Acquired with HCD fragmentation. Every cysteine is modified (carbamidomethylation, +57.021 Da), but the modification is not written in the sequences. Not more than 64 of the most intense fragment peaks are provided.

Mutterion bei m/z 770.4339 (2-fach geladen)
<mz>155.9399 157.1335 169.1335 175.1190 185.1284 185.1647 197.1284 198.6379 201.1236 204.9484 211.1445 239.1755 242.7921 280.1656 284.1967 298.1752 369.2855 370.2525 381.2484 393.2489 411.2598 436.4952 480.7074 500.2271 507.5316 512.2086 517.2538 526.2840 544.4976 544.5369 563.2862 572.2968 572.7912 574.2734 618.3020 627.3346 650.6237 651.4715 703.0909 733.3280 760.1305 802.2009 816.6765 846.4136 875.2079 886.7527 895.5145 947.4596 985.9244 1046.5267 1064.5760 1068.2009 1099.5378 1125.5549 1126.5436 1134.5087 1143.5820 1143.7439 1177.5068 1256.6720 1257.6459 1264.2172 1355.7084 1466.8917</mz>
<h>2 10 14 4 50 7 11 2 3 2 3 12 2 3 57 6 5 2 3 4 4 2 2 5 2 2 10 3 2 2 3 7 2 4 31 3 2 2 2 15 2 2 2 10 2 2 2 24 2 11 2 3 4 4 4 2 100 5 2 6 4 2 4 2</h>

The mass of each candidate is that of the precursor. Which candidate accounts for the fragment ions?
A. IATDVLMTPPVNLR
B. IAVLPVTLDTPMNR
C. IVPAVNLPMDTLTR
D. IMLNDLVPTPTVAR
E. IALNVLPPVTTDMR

Option B. Totals of matched b and y ions: 3 for A, 12 for B, 2 for C, 1 for D and 3 for E.

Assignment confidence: 0.99
Annotated peaks:
* 175.1190 = y1
* 517.2538 = y4
* 618.3020 = y5
* 733.3280 = y6
* 846.4136 = y7
* 947.4596 = y8
* 1046.5267 = y9
* 1143.5820 = y10
* 572.2968 = y10^2
* 1256.6720 = y11
* 185.1284 = b2
* 284.1967 = b3
* 500.2271 = y4-17
* 563.2862 = y10-18^2
* 157.1335 = a2
* 169.1335 = int(PV-28)
* 197.1284 = int(PV)
* 201.1236 = int(VT)
* 211.1445 = int(LP)
* 280.1656 = int(PVT-18)
* 298.1752 = int(PVT)
* 381.2484 = int(AVLP)
* 411.2598 = int(LPVT)
* 526.2840 = int(PVTLD)
* 627.3346 = int(PVTLDT)